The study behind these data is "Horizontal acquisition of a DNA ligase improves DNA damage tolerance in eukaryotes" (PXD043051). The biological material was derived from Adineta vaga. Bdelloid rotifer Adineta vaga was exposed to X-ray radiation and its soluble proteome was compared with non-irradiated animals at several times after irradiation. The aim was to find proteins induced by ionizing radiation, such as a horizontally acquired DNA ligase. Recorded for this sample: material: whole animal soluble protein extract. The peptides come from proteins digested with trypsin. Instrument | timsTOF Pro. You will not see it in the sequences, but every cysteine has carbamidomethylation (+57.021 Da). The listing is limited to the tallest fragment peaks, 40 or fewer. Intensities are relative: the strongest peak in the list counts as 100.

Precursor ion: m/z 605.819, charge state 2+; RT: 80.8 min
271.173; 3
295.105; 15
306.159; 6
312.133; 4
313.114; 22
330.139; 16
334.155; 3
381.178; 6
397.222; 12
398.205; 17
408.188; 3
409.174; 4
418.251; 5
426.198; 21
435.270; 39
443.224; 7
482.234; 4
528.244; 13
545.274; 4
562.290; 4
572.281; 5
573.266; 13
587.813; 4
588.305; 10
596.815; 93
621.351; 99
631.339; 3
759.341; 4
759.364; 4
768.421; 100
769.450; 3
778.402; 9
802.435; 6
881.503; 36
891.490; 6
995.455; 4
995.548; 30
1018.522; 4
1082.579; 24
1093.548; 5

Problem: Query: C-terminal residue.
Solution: That is arginine (R).

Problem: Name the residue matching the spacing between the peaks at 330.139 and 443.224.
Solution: A residue mass of 113.084, that of leucine or isoleucine (L/I), matches the observed gap of 113.085.

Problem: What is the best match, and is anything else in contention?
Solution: QSNLFWFIR, probability 0.99

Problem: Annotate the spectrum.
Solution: 271.173 -> y2-NH3, 306.159 -> internal FW-CO, 312.133 -> b3-H2O, 313.114 -> b3-NH3, 330.139 -> b3, 334.155 -> internal FW, 426.198 -> b4-NH3, 435.270 -> y3, 443.224 -> b4, 572.281 -> b5-H2O, 573.266 -> b5-NH3, 596.815 -> precursor-H2O++, 621.351 -> y4, 759.341 -> b6-NH3, 768.421 -> y5, 881.503 -> y6, 995.548 -> y7, 1018.522 -> b8-H2O, 1082.579 -> y8